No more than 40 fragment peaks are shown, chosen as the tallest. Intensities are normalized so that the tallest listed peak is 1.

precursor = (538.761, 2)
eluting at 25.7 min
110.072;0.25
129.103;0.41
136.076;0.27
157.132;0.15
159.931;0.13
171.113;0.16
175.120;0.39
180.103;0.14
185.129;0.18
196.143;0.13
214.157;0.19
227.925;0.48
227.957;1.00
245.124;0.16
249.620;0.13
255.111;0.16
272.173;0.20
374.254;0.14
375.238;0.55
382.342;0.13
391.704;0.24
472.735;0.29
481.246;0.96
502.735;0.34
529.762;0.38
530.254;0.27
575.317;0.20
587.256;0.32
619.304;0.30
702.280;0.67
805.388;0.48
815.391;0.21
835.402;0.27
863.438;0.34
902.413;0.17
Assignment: DRWEDLSR (confident, 99%)
Calculated mass: 1075.5047 Da
Intensity explained: 47%
Bond coverage: 6 of 7
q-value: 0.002
Neutral mass: 1075.507 Da
Order not fixed by the main ion series: L6-S7
Peak identities: y1 = 175.120, y3 = 375.238, y5 = 619.304, y6 = 805.388, y7 2+ = 481.246, b4 = 587.256, b5 = 702.280, b7 = 902.413, y2-NH3 = 245.124, y7-NH3 2+ = 472.735, b2-NH3 = 255.111, p-H2O 2+ = 529.762, p-NH3 2+ = 530.254

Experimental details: Organisms in this study: Mus musculus and Heterocephalus glaber. Recorded for this sample: extract: in-gel tryptic digest. Proteolytic enzyme: trypsin. Instrument: Orbitrap Exploris 480; fragmentation: HCD.